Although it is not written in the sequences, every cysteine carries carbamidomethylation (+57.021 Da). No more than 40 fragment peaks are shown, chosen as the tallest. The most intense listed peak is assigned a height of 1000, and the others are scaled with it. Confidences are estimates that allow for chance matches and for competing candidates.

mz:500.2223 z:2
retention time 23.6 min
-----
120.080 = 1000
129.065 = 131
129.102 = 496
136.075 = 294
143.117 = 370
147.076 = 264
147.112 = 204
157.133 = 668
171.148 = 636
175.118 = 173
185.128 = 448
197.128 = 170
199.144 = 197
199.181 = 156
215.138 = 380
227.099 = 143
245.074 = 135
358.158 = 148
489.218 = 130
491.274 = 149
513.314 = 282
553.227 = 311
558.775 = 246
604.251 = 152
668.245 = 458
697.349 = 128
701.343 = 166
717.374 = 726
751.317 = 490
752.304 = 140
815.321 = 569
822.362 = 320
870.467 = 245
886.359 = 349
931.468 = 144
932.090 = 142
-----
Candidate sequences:
  IAFDCM[Oxidation]AR	confident
Monoisotopic mass: 998.4314 Da
Mass error: -1.3 ppm
Matched intensity: 44%
Cleavages seen: 5 of 7
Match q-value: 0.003
Protein match: Protein transport protein Sec24C (sec-24.1, Q19371)
Protein positions: 777-784
Species: Caenorhabditis elegans
Measured neutral mass: 998.430 Da
Peak assignments:
- immonium F, 120.080
- a2, 157.133
- y1, 175.118
- b2, 185.128
- y4, 553.227
- y5-64, 604.251
- y5, 668.245
- y6-64, 751.317
- y6, 815.321
- y7-64, 822.362
- y7, 886.359

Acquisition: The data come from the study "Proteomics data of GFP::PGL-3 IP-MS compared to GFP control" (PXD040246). organism=Caenorhabditis elegans. Cleavage enzyme: trypsin. The peptide ions were fragmented by HCD; the mass spectrometer was Orbitrap Exploris 480.